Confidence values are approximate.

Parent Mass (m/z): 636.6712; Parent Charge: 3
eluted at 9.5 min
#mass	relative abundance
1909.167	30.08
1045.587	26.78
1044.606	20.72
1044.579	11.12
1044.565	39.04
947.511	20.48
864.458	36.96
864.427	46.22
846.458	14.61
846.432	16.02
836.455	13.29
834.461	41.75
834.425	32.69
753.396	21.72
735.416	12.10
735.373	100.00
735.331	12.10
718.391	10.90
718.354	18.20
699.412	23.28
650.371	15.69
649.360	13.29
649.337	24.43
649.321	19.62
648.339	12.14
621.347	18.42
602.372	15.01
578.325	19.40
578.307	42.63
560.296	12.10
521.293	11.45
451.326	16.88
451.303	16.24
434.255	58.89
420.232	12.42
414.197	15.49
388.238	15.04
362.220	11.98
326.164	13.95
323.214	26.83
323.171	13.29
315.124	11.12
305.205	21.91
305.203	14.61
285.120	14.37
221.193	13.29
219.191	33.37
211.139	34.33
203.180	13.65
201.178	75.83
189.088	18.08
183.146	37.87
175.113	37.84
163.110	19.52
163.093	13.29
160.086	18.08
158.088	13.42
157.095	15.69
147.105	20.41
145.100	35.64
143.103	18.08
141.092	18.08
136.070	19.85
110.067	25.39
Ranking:
1) (+304.21)-ESGASQPLVSSSAVER: 99%
Mods: an iTRAQ 8-plex tag on the N-terminus
Chemical formula: C72[13C]7H134N23[15N]O30
Theoretical neutral mass: 1906.9903 Da
Mass error: +0.8 ppm
Intensity explained: 30%
Bonds covered: 9 of 15
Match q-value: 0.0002
Order not shown by the fragments: S5-Q6, S11-R16
Assignments:
434.255,b1
521.293,b2
560.296,b3-18
578.307,b3
621.347,a4
648.339,y6
649.337,b4
718.354,b5-18
735.373,y7
834.425,y8
846.432,b6-18
864.427,b6
947.511,y9
1044.565,y10

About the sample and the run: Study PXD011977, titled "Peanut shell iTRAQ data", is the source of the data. The sample was prepared from Arachis hypogaea. Recorded for this sample: run type: fraction series; material: shell; extract: high-pH reversed-phase peptide fraction; itraq channels: mixed treatment conditions. The protease used was trypsin. The mass spectrometer was TripleTOF 5600.